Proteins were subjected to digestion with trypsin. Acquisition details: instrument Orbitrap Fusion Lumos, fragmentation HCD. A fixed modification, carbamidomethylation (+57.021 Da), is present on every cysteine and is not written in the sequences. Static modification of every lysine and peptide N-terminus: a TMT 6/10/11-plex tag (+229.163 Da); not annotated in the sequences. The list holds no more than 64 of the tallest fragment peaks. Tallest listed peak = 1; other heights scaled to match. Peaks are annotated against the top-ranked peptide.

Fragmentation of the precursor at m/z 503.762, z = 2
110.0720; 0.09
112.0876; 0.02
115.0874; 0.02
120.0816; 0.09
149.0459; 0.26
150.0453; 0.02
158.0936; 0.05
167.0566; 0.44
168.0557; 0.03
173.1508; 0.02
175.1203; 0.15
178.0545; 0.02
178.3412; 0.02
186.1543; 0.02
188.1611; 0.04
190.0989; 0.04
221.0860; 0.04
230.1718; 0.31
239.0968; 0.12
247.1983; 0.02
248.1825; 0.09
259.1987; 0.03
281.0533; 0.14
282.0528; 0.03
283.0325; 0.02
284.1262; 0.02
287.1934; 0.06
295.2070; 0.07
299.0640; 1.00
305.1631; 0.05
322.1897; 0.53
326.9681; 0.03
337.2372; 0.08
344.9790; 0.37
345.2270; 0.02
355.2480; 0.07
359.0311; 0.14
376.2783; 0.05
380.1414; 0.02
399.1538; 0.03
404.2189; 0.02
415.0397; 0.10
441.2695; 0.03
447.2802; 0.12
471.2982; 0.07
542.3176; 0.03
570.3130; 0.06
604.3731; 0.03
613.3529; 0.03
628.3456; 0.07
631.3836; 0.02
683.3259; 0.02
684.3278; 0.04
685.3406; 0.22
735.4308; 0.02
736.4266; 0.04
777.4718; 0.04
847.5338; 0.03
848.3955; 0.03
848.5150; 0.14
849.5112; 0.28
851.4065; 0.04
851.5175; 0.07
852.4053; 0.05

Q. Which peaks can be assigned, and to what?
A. y1 at 175.1203 | y2 at 322.1897 | b1 at 287.1934 | b3 at 441.2695 | b4 at 570.3130 | b5 at 685.3406 | y1-17 at 158.0936 | y2-17 at 305.1631 | a1 at 259.1987 | a4 at 542.3176 | immonium R-17 at 112.0876 | immonium F at 120.0816 | cleaved tag at 230.1718

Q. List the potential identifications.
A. {"GPGEDFR": "very likely"}